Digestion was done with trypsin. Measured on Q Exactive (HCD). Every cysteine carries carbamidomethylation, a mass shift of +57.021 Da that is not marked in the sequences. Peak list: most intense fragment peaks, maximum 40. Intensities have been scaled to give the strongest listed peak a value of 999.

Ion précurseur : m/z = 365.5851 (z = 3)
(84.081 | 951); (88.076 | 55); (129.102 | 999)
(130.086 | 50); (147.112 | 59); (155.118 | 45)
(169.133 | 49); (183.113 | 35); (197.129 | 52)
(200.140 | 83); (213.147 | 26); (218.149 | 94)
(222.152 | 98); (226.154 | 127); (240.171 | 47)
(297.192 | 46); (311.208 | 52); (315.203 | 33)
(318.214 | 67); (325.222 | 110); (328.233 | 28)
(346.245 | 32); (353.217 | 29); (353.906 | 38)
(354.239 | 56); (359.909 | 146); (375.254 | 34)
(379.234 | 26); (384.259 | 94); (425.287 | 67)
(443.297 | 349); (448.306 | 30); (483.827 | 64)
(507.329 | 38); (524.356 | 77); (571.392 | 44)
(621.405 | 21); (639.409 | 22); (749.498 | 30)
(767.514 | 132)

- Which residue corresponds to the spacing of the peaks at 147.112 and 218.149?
  A difference of 71.037 is observed; it matches alanine (A), residue mass 71.037.

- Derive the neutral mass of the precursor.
  That works out to 1093.733 Da: (m/z − 1.00728) × 3.

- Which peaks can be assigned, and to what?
  147.112 y1, 218.149 y2, 346.245 y3, 443.297 y4, 222.152 y4²⁺, 571.392 y5, 767.514 y7, 384.259 y7²⁺, 448.306 y8²⁺, 483.827 y9²⁺, 200.140 b2, 328.233 b3, 425.287 b4, 213.147 b4²⁺, 524.356 b5, 749.498 b7, 375.254 b7²⁺, 129.102 y1-H2O, 130.086 y1-NH3, 183.113 b2-NH3, 311.208 b3-NH3, 507.329 b5-NH3, 318.214 b6-NH3²⁺, 359.909 precursor-NH3³⁺, 297.192 internal AKP, 325.222 internal KPV, 621.405 internal PVKPKA, 84.081 immonium K-NH3

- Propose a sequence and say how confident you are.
  1. KAKPVKPKAK (0.99)

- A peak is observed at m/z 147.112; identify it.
  mz=147.112; ion=y1; description=the last residue (K), charge 1+

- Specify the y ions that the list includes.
  y1, y2, y3, y4, y5, y7, y8 and y9.

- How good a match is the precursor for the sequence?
  The calculated m/z is 365.5851, so the error is -0.1 ppm.